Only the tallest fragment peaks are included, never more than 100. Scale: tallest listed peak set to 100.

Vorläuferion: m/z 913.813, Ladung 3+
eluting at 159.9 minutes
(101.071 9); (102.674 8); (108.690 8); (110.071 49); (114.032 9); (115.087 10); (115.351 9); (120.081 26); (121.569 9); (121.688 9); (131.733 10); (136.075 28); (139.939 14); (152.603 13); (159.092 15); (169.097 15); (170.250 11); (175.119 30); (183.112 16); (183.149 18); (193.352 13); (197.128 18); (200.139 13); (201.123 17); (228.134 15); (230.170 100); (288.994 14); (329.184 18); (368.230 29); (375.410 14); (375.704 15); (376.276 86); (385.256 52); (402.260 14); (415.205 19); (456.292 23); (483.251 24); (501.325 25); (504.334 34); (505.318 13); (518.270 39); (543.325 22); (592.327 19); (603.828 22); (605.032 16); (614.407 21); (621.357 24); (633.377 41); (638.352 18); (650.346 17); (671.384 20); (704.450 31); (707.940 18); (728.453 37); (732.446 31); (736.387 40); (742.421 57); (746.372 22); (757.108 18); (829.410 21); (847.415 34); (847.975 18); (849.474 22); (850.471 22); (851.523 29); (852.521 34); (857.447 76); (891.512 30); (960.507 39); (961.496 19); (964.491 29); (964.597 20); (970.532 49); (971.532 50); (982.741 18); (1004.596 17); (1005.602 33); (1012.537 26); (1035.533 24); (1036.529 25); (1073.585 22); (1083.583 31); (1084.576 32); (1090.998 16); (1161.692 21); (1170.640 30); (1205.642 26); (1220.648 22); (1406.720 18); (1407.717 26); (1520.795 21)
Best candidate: [+229.1629]-AGC[+57.0215]EVTILFADLHAYLDNMK[+229.1629]
Probability correct: 0.99
Modifications: a TMT 6/10/11-plex tag on the N-terminus, carbamidomethylation on C3 and a TMT 6/10/11-plex tag on K20
Monoisotopic mass: 2738.4177 Da
Intensity explained: 31%
Bonds covered: 13 of 19
Protein's organism: Felis catus
Order taken from the database: A1-C3, E4-V5, A10-D11, L12-H13, N18-M19
Identified fragments: 110.071: immonium H | 120.081: immonium F | 136.075: immonium Y | 230.170: cleaved tag | 376.276: y1 | 518.270: b3 | 621.357: y3 | 736.387: y4 | 746.372: b5 | 829.410: b6-H2O | 847.415: b6 | 849.474: y5 | 850.471: y5 iso1 | 960.507: b7 | 1012.537: y6 | 1073.585: b8 | 1083.583: y7 | 1220.648: b9 | 1406.720: b11 | 1407.717: b11 iso1

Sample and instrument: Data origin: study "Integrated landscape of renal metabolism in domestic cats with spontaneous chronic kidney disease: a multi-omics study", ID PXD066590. The origin of the sample is Felis catus. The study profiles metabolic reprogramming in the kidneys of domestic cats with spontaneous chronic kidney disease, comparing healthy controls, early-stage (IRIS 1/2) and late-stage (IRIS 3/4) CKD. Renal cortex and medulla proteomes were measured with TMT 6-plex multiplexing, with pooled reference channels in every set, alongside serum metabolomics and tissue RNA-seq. Sample conditions: material: kidney medulla. Proteolysis: trypsin. The data come from Orbitrap Fusion Lumos.